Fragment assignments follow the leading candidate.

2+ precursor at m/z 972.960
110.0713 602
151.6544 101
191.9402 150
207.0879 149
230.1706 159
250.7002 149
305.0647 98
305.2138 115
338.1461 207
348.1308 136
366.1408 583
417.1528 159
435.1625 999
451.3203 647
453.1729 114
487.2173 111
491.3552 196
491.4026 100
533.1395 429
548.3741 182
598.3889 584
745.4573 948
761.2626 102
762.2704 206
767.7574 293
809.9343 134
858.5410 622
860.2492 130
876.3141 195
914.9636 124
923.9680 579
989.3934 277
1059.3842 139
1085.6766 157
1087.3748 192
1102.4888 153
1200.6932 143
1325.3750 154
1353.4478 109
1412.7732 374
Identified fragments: 451.3203 (y1); 598.3889 (y2); 745.4573 (y3); 858.5410 (y4); 1085.6766 (y6); 1200.6932 (y7); 1412.7732 (y9); 366.1408 (b3); 533.1395 (b4); 860.2492 (b7); 1087.3748 (b9); 809.9343 (y11-H3PO4²⁺); 348.1308 (b3-H2O); 435.1625 (b4-H3PO4); 762.2704 (b7-H3PO4); 876.3141 (b8-H3PO4); 989.3934 (b9-H3PO4); 1102.4888 (b10-H3PO4); 338.1461 (a3); 1059.3842 (a9); 923.9680 (prec-H3PO4²⁺); 305.0647 (int(HS[+79.9663])); 110.0713 (imm(H)); 305.2138 (tag ion)
Sequence: [+42.0106]-GEHS[+79.9663]PDDNIIFFK[+304.2071]
How sure: 0.99
Mods: acetylation on the N-terminus, phosphorylation on S4 and a TMTpro tag on K13
Calculated monoisotopic mass: 1943.8991 Da
Explained intensity: 79%
Bonds covered: 8 of 12
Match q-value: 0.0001
Neutral mass: 1943.905 Da

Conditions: The biological source of the sample is Mus musculus. Enzyme used for proteolysis: trypsin. Instrument: Orbitrap Fusion (fragmentation by HCD).